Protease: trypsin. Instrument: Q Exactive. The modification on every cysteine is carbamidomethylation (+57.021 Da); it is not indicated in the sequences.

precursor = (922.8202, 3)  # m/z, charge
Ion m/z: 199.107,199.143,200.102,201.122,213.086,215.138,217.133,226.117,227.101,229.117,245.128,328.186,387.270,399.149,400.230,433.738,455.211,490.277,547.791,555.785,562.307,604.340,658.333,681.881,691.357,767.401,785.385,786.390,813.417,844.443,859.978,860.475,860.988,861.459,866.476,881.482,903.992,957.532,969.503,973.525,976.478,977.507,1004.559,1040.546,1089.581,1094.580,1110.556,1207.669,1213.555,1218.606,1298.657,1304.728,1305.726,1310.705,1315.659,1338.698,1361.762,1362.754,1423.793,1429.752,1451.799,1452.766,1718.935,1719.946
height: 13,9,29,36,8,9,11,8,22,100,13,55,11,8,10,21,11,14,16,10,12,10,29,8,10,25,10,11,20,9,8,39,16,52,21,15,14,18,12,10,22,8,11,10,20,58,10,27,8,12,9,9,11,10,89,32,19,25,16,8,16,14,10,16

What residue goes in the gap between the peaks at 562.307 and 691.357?
The difference is 129.050, which corresponds to glutamate (E), residue mass 129.043.

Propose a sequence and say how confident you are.
* GERPDLVVLDLMLPELDGLEVCKR (confidence 0.99)

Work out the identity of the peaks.
y4 at 562.31; y5 +E at 691.36; y7 +GL at 861.46; y8 +D at 976.48; y9 +L at 1089.58; y10 +E at 1218.61; y11 +P at 1315.66; y11^2+ at 658.33; b7 at 767.40; b8 +V at 866.48; b8^2+ at 433.74; b9^2+ +L at 490.28; b10 +D at 1094.58; b10^2+ at 547.79; b11 +L at 1207.67; b11^2+ at 604.34; b12 +M at 1338.70; b13 +L at 1451.80; y7-NH3 at 844.44; y11-NH3 at 1298.66; a12 at 1310.71; a13 at 1423.79; internal PE-CO at 199.11; internal VV at 199.14; internal PD at 213.09; internal PE at 227.10; internal PELD at 455.21
Further peaks fit a co-eluting peptide: VEVVTTESLSPFIGPHILAEAADVLR/3 at m/z 921.84, with b2 at 229.12; b3 at 328.19; y3 at 387.27; y9 at 957.53; y12 at 1304.73